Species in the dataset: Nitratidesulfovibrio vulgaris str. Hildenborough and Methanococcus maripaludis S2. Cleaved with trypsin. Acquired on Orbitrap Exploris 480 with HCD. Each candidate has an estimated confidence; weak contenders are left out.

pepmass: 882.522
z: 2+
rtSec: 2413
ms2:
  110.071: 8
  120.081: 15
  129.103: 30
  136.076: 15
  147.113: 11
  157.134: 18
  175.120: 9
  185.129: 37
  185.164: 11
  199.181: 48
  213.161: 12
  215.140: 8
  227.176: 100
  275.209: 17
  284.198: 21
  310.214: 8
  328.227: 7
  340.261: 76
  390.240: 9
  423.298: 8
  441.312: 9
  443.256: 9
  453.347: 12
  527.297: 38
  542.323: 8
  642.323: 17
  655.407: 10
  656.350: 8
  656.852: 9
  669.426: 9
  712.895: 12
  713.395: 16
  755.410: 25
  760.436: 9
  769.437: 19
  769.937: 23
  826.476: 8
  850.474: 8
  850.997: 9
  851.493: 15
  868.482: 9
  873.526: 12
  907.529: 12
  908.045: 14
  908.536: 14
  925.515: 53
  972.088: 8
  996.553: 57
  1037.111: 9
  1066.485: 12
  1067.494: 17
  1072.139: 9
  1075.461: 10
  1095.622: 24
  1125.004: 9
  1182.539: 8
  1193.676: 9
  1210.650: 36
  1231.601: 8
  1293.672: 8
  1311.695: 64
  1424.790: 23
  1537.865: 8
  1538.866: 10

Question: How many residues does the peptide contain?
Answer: 16 residues in total.

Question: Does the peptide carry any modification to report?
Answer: No, none.

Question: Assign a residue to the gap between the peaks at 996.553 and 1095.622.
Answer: Gap 99.069: valine (V), residue mass 99.068.

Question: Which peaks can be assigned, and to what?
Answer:
110.07	immonium H
129.10	y1-H2O
147.11	y1
199.18	a2
215.14	int. LT
227.18	b2
275.21	y2
284.20	int. GIL
310.21	int. LLT-H2O
328.23	int. LLT
340.26	b3
390.24	y3
441.31	int. LLLT
443.26	int. LLTD
453.35	b4
527.30	y4
642.32	y5
656.35	y12^2
656.85	y12^2+i
669.43	b6
712.90	y13^2
713.40	y13^2+i
755.41	y6
760.44	y14-H2O^2
769.44	y14^2
769.94	y14^2+i
850.47	y7-H2O
925.52	y8
996.55	y9
1095.62	y10
1210.65	y11
1311.70	y12
1424.79	y13
1537.87	y14
1538.87	y14+i

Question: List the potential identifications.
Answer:
  LLLLTDVAGILDHDKK, 0.99

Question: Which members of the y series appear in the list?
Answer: y1, y2, y3, y4, y5, y6, y8, y9, y10, y11, y12, y13 and y14.